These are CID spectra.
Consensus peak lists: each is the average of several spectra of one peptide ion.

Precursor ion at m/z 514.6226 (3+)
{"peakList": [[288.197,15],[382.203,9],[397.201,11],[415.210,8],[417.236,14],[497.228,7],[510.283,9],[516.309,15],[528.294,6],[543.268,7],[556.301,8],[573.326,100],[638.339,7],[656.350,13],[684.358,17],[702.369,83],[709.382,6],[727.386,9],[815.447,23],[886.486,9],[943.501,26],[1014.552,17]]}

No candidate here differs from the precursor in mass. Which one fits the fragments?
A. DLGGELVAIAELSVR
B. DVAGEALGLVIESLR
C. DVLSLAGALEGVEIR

C, i.e. DVLSLAGALEGVEIR.

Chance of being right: 99%
Assignments: 288.197 y2 | 397.201 b4-H2O | 415.210 b4 | 417.236 y3 | 510.283 b5-H2O | 516.309 y4 | 528.294 b5 | 556.301 y5-NH3 | 573.326 y5 | 638.339 b7-H2O | 656.350 b7 | 684.358 y6-H2O | 702.369 y6 | 709.382 b8-H2O | 727.386 b8 | 815.447 y7 | 886.486 y8 | 943.501 y9 | 1014.552 y10